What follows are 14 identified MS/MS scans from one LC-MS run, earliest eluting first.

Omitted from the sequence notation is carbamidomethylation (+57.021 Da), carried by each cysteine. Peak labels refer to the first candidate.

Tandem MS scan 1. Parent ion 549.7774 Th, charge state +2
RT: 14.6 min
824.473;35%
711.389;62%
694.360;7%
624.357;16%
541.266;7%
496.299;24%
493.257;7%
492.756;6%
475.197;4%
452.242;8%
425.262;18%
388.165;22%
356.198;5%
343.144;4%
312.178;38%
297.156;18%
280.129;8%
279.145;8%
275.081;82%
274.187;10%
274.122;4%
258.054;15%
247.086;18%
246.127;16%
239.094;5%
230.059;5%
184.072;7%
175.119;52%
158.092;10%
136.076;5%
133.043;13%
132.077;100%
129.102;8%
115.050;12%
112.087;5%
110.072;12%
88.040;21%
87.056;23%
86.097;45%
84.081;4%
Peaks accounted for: 175.119 = y_1 | 312.178 = y_2 | 425.262 = y_3 | 496.299 = y_4 | 624.357 = y_5 | 711.389 = y_6 | 356.198 = y_6++ | 824.473 = y_7 | 492.756 = y_8++ | 275.081 = b_2 | 388.165 = b_3 | 475.197 = b_4 | 158.092 = y_1-NH3 | 694.360 = y_6-NH3 | 258.054 = b_2-NH3 | 87.056 = a_1 | 247.086 = a_2 | 541.266 = parent-NH3++ | 246.127 = internal CL-CO | 274.122 = internal CL | 86.097 = immonium L/I | 110.072 = immonium H | 112.087 = immonium R-NH3 | 133.043 = immonium C(cam) | 493.257 = y_8++ isotope
Putative peptide: NCLSQAIHR
Confidence: 99%

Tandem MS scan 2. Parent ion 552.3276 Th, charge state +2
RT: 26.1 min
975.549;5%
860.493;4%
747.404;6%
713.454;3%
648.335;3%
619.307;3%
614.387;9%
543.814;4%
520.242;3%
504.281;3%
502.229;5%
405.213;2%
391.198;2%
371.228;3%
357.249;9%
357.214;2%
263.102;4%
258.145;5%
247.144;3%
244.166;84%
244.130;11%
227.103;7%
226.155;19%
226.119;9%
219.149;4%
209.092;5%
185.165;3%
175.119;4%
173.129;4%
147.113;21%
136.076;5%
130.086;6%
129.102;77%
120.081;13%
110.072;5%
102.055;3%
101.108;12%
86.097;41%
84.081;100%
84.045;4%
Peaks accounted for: 147.113 = y_1 | 244.166 = y_2 | 357.249 = y_3 | 614.387 = y_6 | 713.454 = y_7 | 975.549 = y_9 | 244.130 = b_2 | 391.198 = b_3 | 648.335 = b_6 | 747.404 = b_7 | 860.493 = b_8 | 129.102 = y_1-H2O | 130.086 = y_1-NH3 | 226.155 = y_2-H2O | 226.119 = b_2-H2O | 227.103 = b_2-NH3 | 101.108 = a_1 | 543.814 = parent-NH3++ | 219.149 = internal FV-CO | 247.144 = internal FV | 258.145 = internal VSA | 263.102 = internal DF | 357.214 = internal VSAV | 371.228 = internal SAVL | 405.213 = internal FVSA | 84.081 = immonium K-NH3 | 86.097 = immonium L/I | 120.081 = immonium F
Putative peptide: KDFVSAVLPK
Confidence: 99%

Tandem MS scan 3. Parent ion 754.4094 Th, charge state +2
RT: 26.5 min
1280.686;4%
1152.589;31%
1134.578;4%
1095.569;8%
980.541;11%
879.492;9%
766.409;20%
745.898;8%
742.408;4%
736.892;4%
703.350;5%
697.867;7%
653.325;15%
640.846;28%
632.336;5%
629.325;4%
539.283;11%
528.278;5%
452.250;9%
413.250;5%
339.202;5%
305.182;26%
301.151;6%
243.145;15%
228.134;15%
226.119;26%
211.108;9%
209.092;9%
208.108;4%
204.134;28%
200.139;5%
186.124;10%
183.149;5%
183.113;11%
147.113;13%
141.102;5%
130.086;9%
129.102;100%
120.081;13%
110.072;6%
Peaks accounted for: 147.113 = y_1 | 204.134 = y_2 | 305.182 = y_3 | 452.250 = y_4 | 539.283 = y_5 | 653.325 = y_6 | 766.409 = y_7 | 879.492 = y_8 | 980.541 = y_9 | 1095.569 = y_10 | 1152.589 = y_11 | 1280.686 = y_12 | 640.846 = y_12++ | 697.867 = y_13++ | 228.134 = b_2 | 413.250 = b_4 | 528.278 = b_5 | 629.325 = b_6 | 742.408 = b_7 | 129.102 = y_1-H2O | 130.086 = y_1-NH3 | 186.124 = y_2-H2O | 1134.578 = y_11-H2O | 632.336 = y_12-NH3++ | 211.108 = b_2-NH3 | 339.202 = b_3-NH3 | 200.139 = a_2 | 745.898 = parent-NH3++ | 243.145 = internal NK | 301.151 = internal KGD | 120.081 = immonium F
Putative peptide: LNKGDTILNSFTGK
Confidence: 99%

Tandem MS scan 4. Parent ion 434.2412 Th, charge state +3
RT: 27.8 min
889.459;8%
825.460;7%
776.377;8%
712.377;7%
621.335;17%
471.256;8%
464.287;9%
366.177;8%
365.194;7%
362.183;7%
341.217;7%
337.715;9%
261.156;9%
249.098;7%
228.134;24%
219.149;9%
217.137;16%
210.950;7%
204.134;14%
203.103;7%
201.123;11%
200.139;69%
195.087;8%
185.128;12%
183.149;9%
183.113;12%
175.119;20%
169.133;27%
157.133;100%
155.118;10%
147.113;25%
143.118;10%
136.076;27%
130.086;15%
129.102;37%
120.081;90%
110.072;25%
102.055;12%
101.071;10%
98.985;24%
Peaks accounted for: 147.113 = y_1 | 776.377 = y_6 | 889.459 = y_7 | 185.128 = b_2 | 129.102 = y_1-H2O | 130.086 = y_1-NH3 | 712.377 = y_6-CH4SO | 825.460 = y_7-CH4SO | 157.133 = a_2 | 341.217 = internal INI | 110.072 = immonium H | 120.081 = immonium F
Putative peptide: AINILTFHM(ox)PK
Confidence: 90%

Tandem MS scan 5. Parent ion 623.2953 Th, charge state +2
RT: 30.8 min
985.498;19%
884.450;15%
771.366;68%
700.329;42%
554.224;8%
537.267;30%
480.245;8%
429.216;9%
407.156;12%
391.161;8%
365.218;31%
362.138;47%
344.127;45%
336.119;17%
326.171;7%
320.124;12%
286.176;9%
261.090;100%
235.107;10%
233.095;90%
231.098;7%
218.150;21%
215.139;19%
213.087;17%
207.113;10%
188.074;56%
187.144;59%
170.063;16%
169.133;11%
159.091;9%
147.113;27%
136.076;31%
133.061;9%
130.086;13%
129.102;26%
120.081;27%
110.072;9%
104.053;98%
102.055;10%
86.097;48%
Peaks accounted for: 147.113 = y_1 | 218.150 = y_2 | 365.218 = y_3 | 480.245 = y_4 | 537.267 = y_5 | 700.329 = y_6 | 771.366 = y_7 | 884.450 = y_8 | 985.498 = y_9 | 261.090 = b_2 | 362.138 = b_3 | 129.102 = y_1-H2O | 130.086 = y_1-NH3 | 344.127 = b_3-H2O | 233.095 = a_2 | 187.144 = internal TI-CO | 207.113 = internal AY-CO | 213.087 = internal ET-H2O | 215.139 = internal TI | 231.098 = internal ET | 235.107 = internal AY | 286.176 = internal TIA | 320.124 = internal GDF | 336.119 = internal YGD | 391.161 = internal GDFA | 407.156 = internal AYGD | 86.097 = immonium L/I | 102.055 = immonium E | 104.053 = immonium M | 120.081 = immonium F | 136.076 = immonium Y
Putative peptide: METIAYGDFAK
Confidence: 99%

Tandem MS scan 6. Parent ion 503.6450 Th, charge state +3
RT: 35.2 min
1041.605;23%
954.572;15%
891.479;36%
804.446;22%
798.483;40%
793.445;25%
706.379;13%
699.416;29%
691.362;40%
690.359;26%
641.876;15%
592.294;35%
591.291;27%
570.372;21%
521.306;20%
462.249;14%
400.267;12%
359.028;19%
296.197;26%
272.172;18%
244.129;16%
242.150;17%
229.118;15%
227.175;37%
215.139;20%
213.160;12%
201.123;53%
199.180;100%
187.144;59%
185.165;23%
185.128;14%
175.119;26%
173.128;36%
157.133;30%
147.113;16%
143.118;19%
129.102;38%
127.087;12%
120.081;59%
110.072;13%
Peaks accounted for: 175.119 = y_1 | 272.172 = y_2 | 400.267 = y_3 | 570.372 = y_5 | 699.416 = y_6 | 798.483 = y_7 | 954.572 = y_9 | 1041.605 = y_10 | 521.306 = y_10++ | 641.876 = y_13++ | 227.175 = b_2 | 199.180 = a_2 | 242.150 = internal LAG | 244.129 = internal SGV
Putative peptide: ILAGISGVVEAVKPR
Confidence: 99%

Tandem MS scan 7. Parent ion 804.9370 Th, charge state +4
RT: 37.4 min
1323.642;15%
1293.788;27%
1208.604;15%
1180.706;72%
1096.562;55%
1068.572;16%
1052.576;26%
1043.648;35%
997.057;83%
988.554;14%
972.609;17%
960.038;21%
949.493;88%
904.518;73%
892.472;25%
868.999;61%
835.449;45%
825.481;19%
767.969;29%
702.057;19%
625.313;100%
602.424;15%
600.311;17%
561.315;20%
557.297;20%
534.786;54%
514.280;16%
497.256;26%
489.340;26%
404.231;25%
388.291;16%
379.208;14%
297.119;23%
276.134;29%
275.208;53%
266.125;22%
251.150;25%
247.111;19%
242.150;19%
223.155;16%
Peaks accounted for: 275.208 = y_2 | 388.291 = y_3 | 489.340 = y_4 | 602.424 = y_5 | 972.609 = y_8 | 1043.648 = y_9 | 1180.706 = y_10 | 1293.788 = y_11 | 767.969 = y_13++ | 825.481 = y_14++ | 868.999 = y_15++ | 904.518 = y_16++ | 997.057 = y_18++ | 247.111 = b_2 | 497.256 = b_4 | 625.313 = b_5 | 835.449 = b_7 | 892.472 = b_8 | 949.493 = b_9 | 1096.562 = b_10 | 960.038 = y_17-NH3++ | 988.554 = y_18-NH3++ | 1052.576 = y_19-NH3++ | 561.315 = b_5-CH4SO | 1068.572 = a_10 | 223.155 = internal IH-CO | 242.150 = internal IQ | 251.150 = internal IH | 266.125 = internal HQ | 276.134 = internal FQ | 379.208 = internal IHQ | 600.311 = internal PLGGFQ
Putative peptide: VM(ox)IHQPLGGFQGQASDIQIHAQEILTIKK
Confidence: 99%

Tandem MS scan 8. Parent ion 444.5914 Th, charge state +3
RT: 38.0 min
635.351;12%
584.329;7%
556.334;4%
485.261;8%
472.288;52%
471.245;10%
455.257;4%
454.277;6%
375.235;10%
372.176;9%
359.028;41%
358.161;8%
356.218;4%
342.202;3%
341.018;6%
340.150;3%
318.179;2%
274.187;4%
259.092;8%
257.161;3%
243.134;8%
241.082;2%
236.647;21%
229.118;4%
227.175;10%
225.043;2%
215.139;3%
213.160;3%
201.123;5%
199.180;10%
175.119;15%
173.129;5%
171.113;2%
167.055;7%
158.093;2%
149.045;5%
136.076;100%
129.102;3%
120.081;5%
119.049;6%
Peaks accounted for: 175.119 = y_1 | 274.187 = y_2 | 375.235 = y_3 | 472.288 = y_4 | 236.647 = y_4++ | 635.351 = y_5 | 318.179 = y_5++ | 227.175 = b_2 | 356.218 = b_3 | 485.261 = b_4 | 584.329 = b_5 | 158.093 = y_1-NH3 | 257.161 = y_2-NH3 | 454.277 = y_4-H2O | 455.257 = y_4-NH3 | 199.180 = a_2 | 556.334 = a_5 | 173.129 = internal TV-CO | 201.123 = internal TV | 213.160 = internal VI | 215.139 = internal LE-CO | 229.118 = internal EV | 241.082 = internal EE-H2O | 243.134 = internal LE | 259.092 = internal EE | 340.150 = internal EEV-H2O | 342.202 = internal EVI | 358.161 = internal EEV | 372.176 = internal LEE | 471.245 = internal LEEV | 136.076 = immonium Y
Putative peptide: ILEEVIYPTVR
Confidence: 99%

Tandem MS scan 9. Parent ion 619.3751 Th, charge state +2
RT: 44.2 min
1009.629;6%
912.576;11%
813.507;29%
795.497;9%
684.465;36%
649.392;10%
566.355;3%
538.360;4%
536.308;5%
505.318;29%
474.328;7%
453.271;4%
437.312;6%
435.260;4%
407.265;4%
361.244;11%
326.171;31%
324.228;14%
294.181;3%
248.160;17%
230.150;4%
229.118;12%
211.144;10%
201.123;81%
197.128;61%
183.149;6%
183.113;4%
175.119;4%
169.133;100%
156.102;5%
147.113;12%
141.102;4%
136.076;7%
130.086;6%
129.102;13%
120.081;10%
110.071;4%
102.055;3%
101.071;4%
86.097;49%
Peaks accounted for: 147.113 = y_1 | 248.160 = y_2 | 361.244 = y_3 | 474.328 = y_4 | 684.465 = y_6 | 813.507 = y_7 | 912.576 = y_8 | 1009.629 = y_9 | 505.318 = y_9++ | 229.118 = b_2 | 326.171 = b_3 | 129.102 = y_1-H2O | 130.086 = y_1-NH3 | 230.150 = y_2-H2O | 795.497 = y_7-H2O | 201.123 = a_2 | 169.133 = internal PV-CO | 183.149 = internal IP-CO | 197.128 = internal PV | 211.144 = internal IP | 324.228 = internal PII | 437.312 = internal PIII | 453.271 = internal EPII | 536.308 = internal PVEPI | 538.360 = internal PIIIT | 649.392 = internal PVEPII | 86.097 = immonium L/I | 102.055 = immonium E
Putative peptide: DIPVEPIIITK
Confidence: 99%

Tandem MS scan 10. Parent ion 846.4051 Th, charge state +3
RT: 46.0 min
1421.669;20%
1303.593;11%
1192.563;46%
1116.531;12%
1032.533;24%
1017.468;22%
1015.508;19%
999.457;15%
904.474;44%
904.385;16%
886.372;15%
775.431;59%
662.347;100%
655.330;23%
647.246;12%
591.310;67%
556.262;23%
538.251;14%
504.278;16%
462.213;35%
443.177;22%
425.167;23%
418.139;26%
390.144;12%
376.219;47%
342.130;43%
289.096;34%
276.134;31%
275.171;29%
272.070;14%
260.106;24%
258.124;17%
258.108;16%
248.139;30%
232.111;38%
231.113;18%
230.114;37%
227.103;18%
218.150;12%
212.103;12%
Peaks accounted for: 218.150 = y_2 | 275.171 = y_3 | 376.219 = y_4 | 504.278 = y_5 | 591.310 = y_6 | 662.347 = y_7 | 775.431 = y_8 | 904.474 = y_9 | 1032.533 = y_10 | 1192.563 = y_11 | 1421.669 = y_13 | 276.134 = b_2 | 462.213 = b_3 | 904.385 = b_7 | 1017.468 = b_8 | 1116.531 = b_9 | 1015.508 = y_10-NH3 | 1303.593 = y_12-NH3 | 258.124 = b_2-H2O | 886.372 = b_7-H2O | 999.457 = b_8-H2O | 248.139 = a_2 | 212.103 = internal TQ-H2O | 227.103 = internal PE | 230.114 = internal TQ | 258.108 = internal QE | 289.096 = internal QC | 342.130 = internal PED | 390.144 = internal TQC | 418.139 = internal CQE | 443.177 = internal PEDT | 556.262 = internal PEDTL | 655.330 = internal PEDTLV
Putative peptide: QFWPEDTLVTQCQEIASQTGAK
Confidence: 99%

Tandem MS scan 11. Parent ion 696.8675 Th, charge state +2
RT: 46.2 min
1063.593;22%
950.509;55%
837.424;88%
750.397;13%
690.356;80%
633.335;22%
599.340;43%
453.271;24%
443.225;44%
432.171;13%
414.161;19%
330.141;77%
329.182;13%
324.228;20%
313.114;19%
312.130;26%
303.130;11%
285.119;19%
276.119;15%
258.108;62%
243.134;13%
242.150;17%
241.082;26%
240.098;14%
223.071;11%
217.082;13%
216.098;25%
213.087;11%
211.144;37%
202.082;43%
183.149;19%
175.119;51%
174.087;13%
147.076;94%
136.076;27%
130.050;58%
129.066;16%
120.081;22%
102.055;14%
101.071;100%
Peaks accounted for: 175.119 = y_1 | 633.335 = y_5 | 690.356 = y_6 | 837.424 = y_7 | 950.509 = y_8 | 1063.593 = y_9 | 202.082 = b_2 | 330.141 = b_3 | 443.225 = b_4 | 312.130 = b_3-H2O | 313.114 = b_3-NH3 | 174.087 = a_2 | 216.098 = internal SQ | 242.150 = internal QL | 329.182 = internal SQL | 101.071 = immonium Q | 120.081 = immonium F
Putative peptide: NSQLLFGPFVDR
Confidence: 99%

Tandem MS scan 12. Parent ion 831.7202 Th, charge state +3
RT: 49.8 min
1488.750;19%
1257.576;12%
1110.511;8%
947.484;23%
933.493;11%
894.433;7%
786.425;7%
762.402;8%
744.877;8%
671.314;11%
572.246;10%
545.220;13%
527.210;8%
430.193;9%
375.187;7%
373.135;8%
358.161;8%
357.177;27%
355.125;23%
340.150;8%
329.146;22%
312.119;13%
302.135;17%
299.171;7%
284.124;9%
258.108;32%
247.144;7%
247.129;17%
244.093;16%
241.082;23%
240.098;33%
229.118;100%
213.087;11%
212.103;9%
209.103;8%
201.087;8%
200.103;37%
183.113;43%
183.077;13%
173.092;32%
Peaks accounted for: 247.129 = y_2 | 375.187 = y_3 | 173.092 = b_2 | 302.135 = b_3 | 430.193 = b_4 | 545.220 = b_5 | 229.118 = y_2-H2O | 357.177 = y_3-H2O | 358.161 = y_3-NH3 | 284.124 = b_3-H2O | 527.210 = b_5-H2O | 299.171 = internal VAQ | 329.146 = internal AEQ | 355.125 = internal EQD-H2O | 373.135 = internal EQD
Putative peptide: TAEQDFSEDQLIAHSEFVAQEV
Confidence: 90%

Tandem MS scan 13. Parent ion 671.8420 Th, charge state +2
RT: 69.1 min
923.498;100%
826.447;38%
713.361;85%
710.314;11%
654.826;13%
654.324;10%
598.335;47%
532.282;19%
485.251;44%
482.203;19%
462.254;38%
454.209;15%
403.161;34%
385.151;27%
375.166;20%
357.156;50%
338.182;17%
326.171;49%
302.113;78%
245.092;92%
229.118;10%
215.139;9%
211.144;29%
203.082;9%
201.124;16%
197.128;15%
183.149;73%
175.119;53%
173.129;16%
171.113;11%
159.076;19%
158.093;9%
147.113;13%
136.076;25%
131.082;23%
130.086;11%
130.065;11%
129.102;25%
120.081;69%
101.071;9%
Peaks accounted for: 175.119 = y_1 | 338.182 = y_2 | 485.251 = y_3 | 598.335 = y_4 | 713.361 = y_5 | 826.447 = y_6 | 923.498 = y_7 | 462.254 = y_7++ | 158.093 = y_1-NH3 | 532.282 = y_9-H2O++ | 245.092 = b_2-NH3 | 302.113 = b_3-NH3 | 403.161 = b_4-NH3 | 131.082 = internal GT-CO | 159.076 = internal GT | 183.149 = internal PL-CO | 201.124 = internal LD-CO | 211.144 = internal PL | 229.118 = internal LD | 326.171 = internal PLD | 120.081 = immonium F | 136.076 = immonium Y
Putative peptide: FNGTPLDIFYR
Confidence: 99%

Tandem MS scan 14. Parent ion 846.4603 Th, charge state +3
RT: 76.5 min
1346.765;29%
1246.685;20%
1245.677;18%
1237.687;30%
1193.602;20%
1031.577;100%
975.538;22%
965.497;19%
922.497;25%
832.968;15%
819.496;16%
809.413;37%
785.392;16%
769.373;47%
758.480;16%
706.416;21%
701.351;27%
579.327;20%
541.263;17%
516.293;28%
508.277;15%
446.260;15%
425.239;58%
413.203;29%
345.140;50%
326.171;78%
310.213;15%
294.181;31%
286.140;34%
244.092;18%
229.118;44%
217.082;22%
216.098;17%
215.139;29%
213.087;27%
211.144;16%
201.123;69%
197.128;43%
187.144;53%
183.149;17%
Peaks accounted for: 446.260 = y_4 | 706.416 = y_6 | 819.496 = y_7 | 1031.577 = y_9 | 516.293 = y_9++ | 1245.677 = y_11 | 215.139 = b_2 | 201.123 = y_2-NH3 | 197.128 = b_2-H2O | 294.181 = b_3-H2O | 187.144 = a_2 | 310.213 = internal IPV | 326.171 = internal PVE | 413.203 = internal EVPS | 425.239 = internal PVEV | 541.263 = internal PSLDQ | 701.351 = internal PDIFLD | 1246.685 = y_11 isotope
Putative peptide: TIPVEVPSLDQLDVPDIFLDIAK
Confidence: 90%

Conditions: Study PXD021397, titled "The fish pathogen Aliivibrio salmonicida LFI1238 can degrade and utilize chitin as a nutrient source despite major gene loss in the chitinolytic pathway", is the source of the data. Organism(s): Aliivibrio salmonicida LFI1238. The sample: strain: LFI1238; medium: minimal medium with 1% beta-chitin as sole carbon source; time: mid-exponential phase. Digest: trypsin. MS instrument: Q Exactive | fragmentation: HCD.